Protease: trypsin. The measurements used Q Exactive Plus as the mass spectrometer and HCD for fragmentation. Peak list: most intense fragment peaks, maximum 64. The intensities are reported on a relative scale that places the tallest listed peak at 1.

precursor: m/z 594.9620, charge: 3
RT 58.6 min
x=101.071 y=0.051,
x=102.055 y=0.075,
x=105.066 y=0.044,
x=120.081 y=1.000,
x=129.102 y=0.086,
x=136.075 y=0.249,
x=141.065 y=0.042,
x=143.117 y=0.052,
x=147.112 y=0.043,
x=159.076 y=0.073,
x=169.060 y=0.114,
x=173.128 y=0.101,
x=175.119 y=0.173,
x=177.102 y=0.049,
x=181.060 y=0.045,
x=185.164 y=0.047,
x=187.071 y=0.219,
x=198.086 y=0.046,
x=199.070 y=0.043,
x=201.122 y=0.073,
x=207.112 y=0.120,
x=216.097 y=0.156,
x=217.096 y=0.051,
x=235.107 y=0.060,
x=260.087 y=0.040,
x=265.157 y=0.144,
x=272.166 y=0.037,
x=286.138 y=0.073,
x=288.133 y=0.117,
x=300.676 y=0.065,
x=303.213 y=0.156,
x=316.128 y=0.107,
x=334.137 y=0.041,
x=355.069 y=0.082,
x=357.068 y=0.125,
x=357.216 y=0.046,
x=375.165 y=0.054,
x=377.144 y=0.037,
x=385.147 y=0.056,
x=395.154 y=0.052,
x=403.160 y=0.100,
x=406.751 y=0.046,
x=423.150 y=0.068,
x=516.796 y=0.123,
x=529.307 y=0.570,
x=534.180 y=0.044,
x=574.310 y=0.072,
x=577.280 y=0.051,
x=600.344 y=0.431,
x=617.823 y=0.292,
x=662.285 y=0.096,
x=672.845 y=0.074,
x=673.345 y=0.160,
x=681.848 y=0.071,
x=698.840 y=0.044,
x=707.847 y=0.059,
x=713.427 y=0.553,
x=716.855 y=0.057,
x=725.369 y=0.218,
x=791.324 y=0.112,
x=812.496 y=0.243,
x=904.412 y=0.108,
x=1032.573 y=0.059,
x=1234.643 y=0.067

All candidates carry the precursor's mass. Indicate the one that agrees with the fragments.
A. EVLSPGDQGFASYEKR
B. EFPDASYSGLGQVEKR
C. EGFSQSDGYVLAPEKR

Option C, EGFSQSDGYVLAPEKR. b and y ions matched to peaks: 2 for A, 2 for B and 19 for C.

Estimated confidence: 0.99
Peak annotations:
| m/z | ion |
|---|---|
| 120.081 | F immonium |
| 529.307 | y4 |
| 713.427 | y6 |
| 600.344 | y5 |
| 617.823 | y11²⁺ |
| 136.075 | Y immonium |
| 812.496 | y7 |
| 187.071 | b2 |
| 725.369 | y13²⁺ |
| 175.119 | y1 |
| 673.345 | y12-NH3²⁺ |
| 303.213 | y2 |
| 216.097 | int(SQ) |
| 265.157 | y4²⁺ |
| 516.796 | y9²⁺ |
| 207.112 | int(FS-CO) |
| 169.060 | b2-H2O |
| 316.128 | b3-H2O |
| 403.160 | b4-H2O |
| 102.055 | a1 |
| 672.845 | y12-H2O²⁺ |
| 159.076 | a2 |
| 574.310 | y10²⁺ |
| 681.848 | y12²⁺ |
| 423.150 | int(SDGY) |
| 1234.643 | y11 |
| 300.676 | y5²⁺ |
| 235.107 | int(FS) |
| 1032.573 | y9 |
| 716.855 | y13-NH3²⁺ |
| 101.071 | Q immonium |
| 217.096 | int(FS-H2O) |
| 357.216 | y6²⁺ |
| 406.751 | y7²⁺ |
| 198.086 | int(SQ-H2O) |
| 334.137 | b3 |
| 260.087 | int(SDG) |